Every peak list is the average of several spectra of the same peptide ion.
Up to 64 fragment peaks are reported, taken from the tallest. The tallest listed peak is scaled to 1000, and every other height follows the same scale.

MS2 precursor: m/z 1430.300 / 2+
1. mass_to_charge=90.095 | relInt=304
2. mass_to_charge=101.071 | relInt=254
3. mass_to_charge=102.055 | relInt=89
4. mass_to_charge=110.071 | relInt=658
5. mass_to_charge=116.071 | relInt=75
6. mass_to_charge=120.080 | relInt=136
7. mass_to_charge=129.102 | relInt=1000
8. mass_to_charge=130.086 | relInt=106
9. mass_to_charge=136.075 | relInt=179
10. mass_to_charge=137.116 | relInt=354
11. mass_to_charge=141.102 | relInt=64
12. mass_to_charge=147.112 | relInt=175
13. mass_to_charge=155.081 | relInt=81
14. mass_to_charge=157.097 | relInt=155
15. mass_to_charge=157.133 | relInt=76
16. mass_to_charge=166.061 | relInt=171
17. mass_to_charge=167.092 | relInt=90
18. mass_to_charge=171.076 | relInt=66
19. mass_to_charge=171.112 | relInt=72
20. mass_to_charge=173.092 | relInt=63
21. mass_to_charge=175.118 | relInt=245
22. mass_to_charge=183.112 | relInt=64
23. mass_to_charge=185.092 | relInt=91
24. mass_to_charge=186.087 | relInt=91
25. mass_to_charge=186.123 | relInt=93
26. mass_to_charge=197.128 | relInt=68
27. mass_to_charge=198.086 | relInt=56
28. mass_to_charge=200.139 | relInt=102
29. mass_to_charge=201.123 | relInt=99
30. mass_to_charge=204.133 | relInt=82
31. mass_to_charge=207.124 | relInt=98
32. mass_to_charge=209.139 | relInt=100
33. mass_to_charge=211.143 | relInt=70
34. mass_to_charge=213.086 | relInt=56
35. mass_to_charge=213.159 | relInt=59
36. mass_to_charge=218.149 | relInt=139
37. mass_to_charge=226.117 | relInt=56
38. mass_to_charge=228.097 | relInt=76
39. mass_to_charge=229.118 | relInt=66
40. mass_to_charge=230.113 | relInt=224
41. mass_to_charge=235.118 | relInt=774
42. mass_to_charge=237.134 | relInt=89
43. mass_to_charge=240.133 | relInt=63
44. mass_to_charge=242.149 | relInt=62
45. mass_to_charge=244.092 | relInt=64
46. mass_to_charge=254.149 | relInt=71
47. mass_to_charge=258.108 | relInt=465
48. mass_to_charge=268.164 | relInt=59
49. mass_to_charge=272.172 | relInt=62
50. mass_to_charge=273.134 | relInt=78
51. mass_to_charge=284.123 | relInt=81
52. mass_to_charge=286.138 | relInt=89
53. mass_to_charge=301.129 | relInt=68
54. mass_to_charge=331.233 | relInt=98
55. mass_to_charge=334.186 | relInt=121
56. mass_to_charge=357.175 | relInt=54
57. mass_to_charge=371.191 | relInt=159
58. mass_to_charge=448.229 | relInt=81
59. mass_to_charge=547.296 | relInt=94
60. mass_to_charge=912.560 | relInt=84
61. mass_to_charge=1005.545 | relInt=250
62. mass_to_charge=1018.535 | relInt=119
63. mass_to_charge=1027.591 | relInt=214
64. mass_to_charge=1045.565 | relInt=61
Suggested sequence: PHVNVGTIGHVDHGK(+8)TTLTAAITTVLAK (90%)
Molecular formula: C120[13C]6H211N35[15N]2O38
Monoisotopic mass: 2858.5858 Da
Share of listed intensity explained: 37%
Backbone bonds with an ion: 7 of 27
Marked peaks:
1. mass_to_charge=90.095 | relInt=304 | ion=unknown
2. mass_to_charge=101.071 | relInt=254 | ion=unknown
3. mass_to_charge=102.055 | relInt=89 | ion=unknown
4. mass_to_charge=110.071 | relInt=658 | ion=H immonium
5. mass_to_charge=116.071 | relInt=75 | ion=unknown
6. mass_to_charge=120.080 | relInt=136 | ion=unknown
7. mass_to_charge=129.102 | relInt=1000 | ion=y1-H2O
8. mass_to_charge=130.086 | relInt=106 | ion=y1-NH3
9. mass_to_charge=136.075 | relInt=179 | ion=unknown
10. mass_to_charge=137.116 | relInt=354 | ion=unknown
11. mass_to_charge=141.102 | relInt=64 | ion=unknown
12. mass_to_charge=147.112 | relInt=175 | ion=y1
13. mass_to_charge=155.081 | relInt=81 | ion=unknown
14. mass_to_charge=157.097 | relInt=155 | ion=unknown
15. mass_to_charge=157.133 | relInt=76 | ion=unknown
16. mass_to_charge=166.061 | relInt=171 | ion=unknown
17. mass_to_charge=167.092 | relInt=90 | ion=unknown
18. mass_to_charge=171.076 | relInt=66 | ion=unknown
19. mass_to_charge=171.112 | relInt=72 | ion=unknown
20. mass_to_charge=173.092 | relInt=63 | ion=unknown
21. mass_to_charge=175.118 | relInt=245 | ion=unknown
22. mass_to_charge=183.112 | relInt=64 | ion=unknown
23. mass_to_charge=185.092 | relInt=91 | ion=unknown
24. mass_to_charge=186.087 | relInt=91 | ion=unknown
25. mass_to_charge=186.123 | relInt=93 | ion=unknown
26. mass_to_charge=197.128 | relInt=68 | ion=unknown
27. mass_to_charge=198.086 | relInt=56 | ion=unknown
28. mass_to_charge=200.139 | relInt=102 | ion=y2-H2O
29. mass_to_charge=201.123 | relInt=99 | ion=y2-NH3
30. mass_to_charge=204.133 | relInt=82 | ion=unknown
31. mass_to_charge=207.124 | relInt=98 | ion=a2
32. mass_to_charge=209.139 | relInt=100 | ion=unknown
33. mass_to_charge=211.143 | relInt=70 | ion=unknown
34. mass_to_charge=213.086 | relInt=56 | ion=unknown
35. mass_to_charge=213.159 | relInt=59 | ion=unknown
36. mass_to_charge=218.149 | relInt=139 | ion=y2
37. mass_to_charge=226.117 | relInt=56 | ion=unknown
38. mass_to_charge=228.097 | relInt=76 | ion=unknown
39. mass_to_charge=229.118 | relInt=66 | ion=unknown
40. mass_to_charge=230.113 | relInt=224 | ion=unknown
41. mass_to_charge=235.118 | relInt=774 | ion=b2
42. mass_to_charge=237.134 | relInt=89 | ion=unknown
43. mass_to_charge=240.133 | relInt=63 | ion=unknown
44. mass_to_charge=242.149 | relInt=62 | ion=unknown
45. mass_to_charge=244.092 | relInt=64 | ion=unknown
46. mass_to_charge=254.149 | relInt=71 | ion=unknown
47. mass_to_charge=258.108 | relInt=465 | ion=unknown
48. mass_to_charge=268.164 | relInt=59 | ion=unknown
49. mass_to_charge=272.172 | relInt=62 | ion=unknown
50. mass_to_charge=273.134 | relInt=78 | ion=unknown
51. mass_to_charge=284.123 | relInt=81 | ion=unknown
52. mass_to_charge=286.138 | relInt=89 | ion=unknown
53. mass_to_charge=301.129 | relInt=68 | ion=unknown
54. mass_to_charge=331.233 | relInt=98 | ion=y3
55. mass_to_charge=334.186 | relInt=121 | ion=b3
56. mass_to_charge=357.175 | relInt=54 | ion=unknown
57. mass_to_charge=371.191 | relInt=159 | ion=unknown
58. mass_to_charge=448.229 | relInt=81 | ion=b4
59. mass_to_charge=547.296 | relInt=94 | ion=b5
60. mass_to_charge=912.560 | relInt=84 | ion=unknown
61. mass_to_charge=1005.545 | relInt=250 | ion=unknown
62. mass_to_charge=1018.535 | relInt=119 | ion=unknown
63. mass_to_charge=1027.591 | relInt=214 | ion=unknown
64. mass_to_charge=1045.565 | relInt=61 | ion=unknown

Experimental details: Source species: Escherichia coli. Fragmentation used: HCD.